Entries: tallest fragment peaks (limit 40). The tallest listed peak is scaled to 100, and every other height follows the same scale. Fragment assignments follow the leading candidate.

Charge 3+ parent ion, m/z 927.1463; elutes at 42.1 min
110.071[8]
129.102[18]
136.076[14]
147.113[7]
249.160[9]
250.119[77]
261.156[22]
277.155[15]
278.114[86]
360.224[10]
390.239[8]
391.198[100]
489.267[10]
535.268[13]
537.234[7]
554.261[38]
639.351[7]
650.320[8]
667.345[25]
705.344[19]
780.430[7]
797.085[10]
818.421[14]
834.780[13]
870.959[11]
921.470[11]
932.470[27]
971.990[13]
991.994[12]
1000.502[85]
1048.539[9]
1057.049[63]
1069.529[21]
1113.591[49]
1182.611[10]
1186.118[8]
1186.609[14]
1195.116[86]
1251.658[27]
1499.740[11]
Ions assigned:
110.07 immonium H
129.10 y1-H2O
136.08 immonium Y
147.11 y1
249.16 internal YI-CO
250.12 a2
261.16 y2
277.16 internal YI
278.11 b2
360.22 y3
390.24 internal IYL
391.20 b3
489.27 y4
535.27 y9^2
537.23 b4-NH3
554.26 b4
639.35 a5
650.32 b5-NH3
667.35 b5
705.34 y6
780.43 b6
797.09 y21^3
818.42 y7
834.78 y22^3
870.96 y15^2
921.47 parent-NH3^3
932.47 y8
971.99 y17^2
991.99 y18-NH3^2
1000.50 y18^2
1048.54 y19-NH3^2
1057.05 y19^2
1069.53 y9
1113.59 y20^2
1182.61 y10
1186.12 y21-H2O^2
1186.61 y21-NH3^2
1195.12 y21^2
1251.66 y22^2
1499.74 y13
Suggested sequence: NYIYLIGSDKLSTELHNLSEEVNK
Estimated confidence: very high
Modifications: none | Molecular formula: C123H195N31O42 | Calculated mass: 2778.4076 Da | Precursor error: +3.4 ppm | Backbone bonds with an ion: 17 of 23 | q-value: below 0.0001 | From protein: Peptidase M28 (Celly_3141, F0RE03) | Residues: 407-430 | Species: Cellulophaga lytica

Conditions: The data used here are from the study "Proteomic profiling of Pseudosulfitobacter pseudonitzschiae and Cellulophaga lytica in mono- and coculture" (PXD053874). The study covers Cellulophaga lytica and Pseudosulfitobacter pseudonitzschiae. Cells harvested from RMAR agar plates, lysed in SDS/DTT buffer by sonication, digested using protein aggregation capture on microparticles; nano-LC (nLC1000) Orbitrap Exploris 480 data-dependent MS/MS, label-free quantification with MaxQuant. The proteins had been digested by trypsin. Instrument: Orbitrap Exploris 480, HCD.